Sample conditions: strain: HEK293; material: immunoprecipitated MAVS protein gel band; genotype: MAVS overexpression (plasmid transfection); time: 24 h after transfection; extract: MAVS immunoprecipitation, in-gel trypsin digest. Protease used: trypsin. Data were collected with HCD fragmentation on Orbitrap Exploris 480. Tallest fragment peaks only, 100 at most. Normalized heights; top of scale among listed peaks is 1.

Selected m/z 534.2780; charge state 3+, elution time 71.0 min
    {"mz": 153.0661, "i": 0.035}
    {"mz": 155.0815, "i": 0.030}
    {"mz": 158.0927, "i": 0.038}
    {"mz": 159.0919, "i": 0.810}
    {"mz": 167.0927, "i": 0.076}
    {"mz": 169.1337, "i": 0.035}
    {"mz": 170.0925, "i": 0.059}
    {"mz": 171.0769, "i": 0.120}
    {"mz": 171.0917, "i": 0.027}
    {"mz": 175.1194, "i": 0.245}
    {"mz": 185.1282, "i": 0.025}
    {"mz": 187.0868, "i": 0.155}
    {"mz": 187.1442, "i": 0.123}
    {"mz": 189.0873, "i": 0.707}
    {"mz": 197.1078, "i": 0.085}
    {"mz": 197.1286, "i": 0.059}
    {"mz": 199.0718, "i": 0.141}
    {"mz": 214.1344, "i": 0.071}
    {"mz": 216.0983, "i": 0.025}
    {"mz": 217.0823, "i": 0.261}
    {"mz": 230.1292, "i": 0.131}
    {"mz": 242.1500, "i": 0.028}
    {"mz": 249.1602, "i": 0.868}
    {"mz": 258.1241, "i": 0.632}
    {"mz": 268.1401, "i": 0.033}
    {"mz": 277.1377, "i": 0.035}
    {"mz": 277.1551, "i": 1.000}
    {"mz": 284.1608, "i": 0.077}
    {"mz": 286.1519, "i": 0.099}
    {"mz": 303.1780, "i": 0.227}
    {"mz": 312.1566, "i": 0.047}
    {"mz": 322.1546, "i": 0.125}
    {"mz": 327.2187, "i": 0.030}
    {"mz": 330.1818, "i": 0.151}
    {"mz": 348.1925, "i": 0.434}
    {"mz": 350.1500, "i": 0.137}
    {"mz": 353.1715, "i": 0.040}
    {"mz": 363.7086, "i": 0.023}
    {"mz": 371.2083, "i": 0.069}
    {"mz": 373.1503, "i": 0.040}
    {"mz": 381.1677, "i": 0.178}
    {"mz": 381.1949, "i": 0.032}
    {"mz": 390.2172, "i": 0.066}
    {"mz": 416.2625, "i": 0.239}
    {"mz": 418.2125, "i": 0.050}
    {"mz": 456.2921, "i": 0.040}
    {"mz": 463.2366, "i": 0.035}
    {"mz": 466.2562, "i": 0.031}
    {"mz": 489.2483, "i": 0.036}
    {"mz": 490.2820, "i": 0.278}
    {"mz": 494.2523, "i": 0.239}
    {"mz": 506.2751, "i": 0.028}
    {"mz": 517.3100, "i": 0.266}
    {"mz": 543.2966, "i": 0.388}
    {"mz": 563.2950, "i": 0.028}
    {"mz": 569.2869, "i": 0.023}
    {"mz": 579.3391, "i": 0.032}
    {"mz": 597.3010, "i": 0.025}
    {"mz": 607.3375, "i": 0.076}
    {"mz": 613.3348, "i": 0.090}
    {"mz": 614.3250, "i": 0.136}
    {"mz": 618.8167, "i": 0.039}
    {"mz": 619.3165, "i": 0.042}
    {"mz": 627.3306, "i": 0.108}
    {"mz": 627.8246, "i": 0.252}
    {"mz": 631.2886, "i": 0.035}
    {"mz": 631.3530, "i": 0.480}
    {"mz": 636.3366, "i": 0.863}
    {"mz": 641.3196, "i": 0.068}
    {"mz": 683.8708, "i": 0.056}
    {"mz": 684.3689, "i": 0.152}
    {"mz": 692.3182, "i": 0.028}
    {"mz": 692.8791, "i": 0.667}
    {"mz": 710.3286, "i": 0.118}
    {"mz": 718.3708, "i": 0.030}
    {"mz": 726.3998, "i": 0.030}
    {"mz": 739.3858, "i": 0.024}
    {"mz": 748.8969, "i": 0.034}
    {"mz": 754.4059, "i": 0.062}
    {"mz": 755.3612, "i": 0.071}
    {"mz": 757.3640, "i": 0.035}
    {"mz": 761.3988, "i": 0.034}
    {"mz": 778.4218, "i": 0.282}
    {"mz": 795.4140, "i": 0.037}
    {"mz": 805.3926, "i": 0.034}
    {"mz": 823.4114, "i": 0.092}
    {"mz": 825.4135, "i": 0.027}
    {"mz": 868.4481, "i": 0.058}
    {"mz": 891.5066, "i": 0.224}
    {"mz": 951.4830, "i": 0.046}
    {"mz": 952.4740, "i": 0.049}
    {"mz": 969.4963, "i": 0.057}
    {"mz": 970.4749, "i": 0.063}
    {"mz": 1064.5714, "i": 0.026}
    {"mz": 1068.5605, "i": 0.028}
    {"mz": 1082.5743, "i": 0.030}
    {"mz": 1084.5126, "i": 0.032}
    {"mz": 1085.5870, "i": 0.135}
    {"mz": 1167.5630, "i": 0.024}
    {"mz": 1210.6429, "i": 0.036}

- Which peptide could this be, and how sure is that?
  #1 DTLWH[+57.0215]LFNTLQR (confidence 0.90)

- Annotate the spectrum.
  175.1194 is y1 +R, 303.1780 is y2 +Q, 416.2625 is y3 +L, 517.3100 is y4 +T, 631.3530 is y5 +N, 778.4218 is y6 +F, 891.5066 is y7 +L, 1085.5870 is y8 +H[+57.0215], 543.2966 is y8++, 636.3366 is y9++ +W, 692.8791 is y10++ +L, 217.0823 is b2 +DT, 710.3286 is b5 +LWH[+57.0215], 823.4114 is b6 +L, 970.4749 is b7 +F, 158.0927 is y1-NH3, 286.1519 is y2-NH3, 614.3250 is y5-NH3, 761.3988 is y6-NH3, 1068.5605 is y8-NH3, 627.3306 is y9-H2O++, 627.8246 is y9-NH3++, 683.8708 is y10-H2O++, 684.3689 is y10-NH3++, 199.0718 is b2-H2O, 312.1566 is b3-H2O, 692.3182 is b5-H2O, 805.3926 is b6-H2O, 952.4740 is b7-H2O, 1167.5630 is b9-H2O, 641.3196 is b10-NH3++, 189.0873 is a2, 795.4140 is a6, 216.0983 is internal NT, 242.1500 is internal LQ, 353.1715 is internal WH[+57.0215]-CO, 381.1677 is internal WH[+57.0215], 494.2523 is internal LWH[+57.0215], 569.2869 is internal H[+57.0215]LFN, 607.3375 is internal LWH[+57.0215]L, 159.0919 is W immonium

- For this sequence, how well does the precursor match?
  Theory gives m/z 534.2792; the error is then -2.2 ppm.

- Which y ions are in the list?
  y1, y2, y3, y4, y5, y6, y7, y8, y9 and y10.